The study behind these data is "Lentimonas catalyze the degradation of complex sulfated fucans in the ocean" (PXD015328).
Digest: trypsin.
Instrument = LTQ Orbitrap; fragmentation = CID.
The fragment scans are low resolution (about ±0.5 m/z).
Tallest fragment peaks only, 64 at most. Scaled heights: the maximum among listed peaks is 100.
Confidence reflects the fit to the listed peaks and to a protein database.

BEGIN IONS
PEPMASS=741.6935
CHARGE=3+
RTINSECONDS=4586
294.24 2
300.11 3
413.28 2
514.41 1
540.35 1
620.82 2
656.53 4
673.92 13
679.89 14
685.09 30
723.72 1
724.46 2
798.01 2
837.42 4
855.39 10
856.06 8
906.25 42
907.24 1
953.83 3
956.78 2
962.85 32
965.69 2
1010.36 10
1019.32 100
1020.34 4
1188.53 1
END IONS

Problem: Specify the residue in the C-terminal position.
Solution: Lysine, symbol K.

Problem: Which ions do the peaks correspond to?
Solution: 294.24 y2 +FK, 540.35 y4 +MD, 656.53 y11++, 685.09 y12++ +G, 906.25 y16++, 962.85 y17++ +L, 1019.32 y18++ +I, 679.89 y18+++, 300.11 b3 +SVI, 413.28 b4 +L, 514.41 b5 +T, 837.42 b8-H2O, 673.92 b13-H2O++ or y18-H2O+++, 855.39 y15++ or b8, 1010.36 y18-H2O++ or y18-NH3++

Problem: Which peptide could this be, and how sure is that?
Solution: SVILTDILGAEDHFGDMDFK, secure, 99%

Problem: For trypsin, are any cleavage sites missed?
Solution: Zero missed sites.

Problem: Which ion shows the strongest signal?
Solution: At m/z 1019.32 the ion is y18++, which denotes the last 18 residues (ILTDILGAEDHFGDMDFK), charge 2+.

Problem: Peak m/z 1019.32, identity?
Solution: m/z 1019.32 is due to y18++, that is, the last 18 residues (ILTDILGAEDHFGDMDFK), charge 2+.